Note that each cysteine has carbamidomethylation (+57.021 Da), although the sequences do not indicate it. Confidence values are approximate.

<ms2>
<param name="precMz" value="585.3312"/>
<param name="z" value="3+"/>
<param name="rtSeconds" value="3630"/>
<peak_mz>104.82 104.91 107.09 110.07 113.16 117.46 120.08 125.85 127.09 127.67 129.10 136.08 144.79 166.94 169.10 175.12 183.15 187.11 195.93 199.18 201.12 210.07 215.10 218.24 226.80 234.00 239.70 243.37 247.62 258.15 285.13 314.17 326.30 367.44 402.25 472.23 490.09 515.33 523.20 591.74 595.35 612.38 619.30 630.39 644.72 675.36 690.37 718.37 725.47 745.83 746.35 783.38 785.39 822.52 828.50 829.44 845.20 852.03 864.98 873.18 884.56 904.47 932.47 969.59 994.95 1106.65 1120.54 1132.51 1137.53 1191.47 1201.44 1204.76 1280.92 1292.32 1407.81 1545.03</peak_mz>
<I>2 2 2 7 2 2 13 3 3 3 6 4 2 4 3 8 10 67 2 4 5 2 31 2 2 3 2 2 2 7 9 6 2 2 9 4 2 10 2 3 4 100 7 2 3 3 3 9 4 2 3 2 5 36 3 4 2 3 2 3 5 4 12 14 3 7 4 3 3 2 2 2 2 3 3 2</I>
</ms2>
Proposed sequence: DVVYK(+43.01)HFPIPLINR (prob. 0.55); (+43.01)-DVVYKHFPIPLINR (prob. 0.40)
Localization is not certain.
From protein: E3 ubiquitin-protein ligase RNF213 (RNF213, Q63HN8); Neutral mass: 1752.972 Da
Assigned peaks under the best match:
m/z 612.38: y5
m/z 187.11: a2
m/z 822.52: y7
m/z 215.10: b2
m/z 969.59: y8
m/z 120.08: imm(F)
m/z 932.47: b7
m/z 515.33: y4
m/z 402.25: y3
m/z 285.13: internal HF
m/z 175.12: y1
m/z 1106.65: y9
m/z 619.30: internal YK(+43.01)HF
m/z 110.07: imm(H)
m/z 314.17: b3
m/z 785.39: b6
m/z 472.23: internal YK(+43.01)H
m/z 725.47: y6
m/z 904.47: a7
m/z 136.08: imm(Y)

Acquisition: Sample organism: Homo sapiens. Sample details: clinical group: histologically normal; time: adult; material: CD4+ T cells; extract: SDS-PAGE gel protein fractionation; method: gel fractionation, LTQ Orbitrap Velos; fraction: 40. The digest was prepared with trypsin. The fragmentation method was HCD.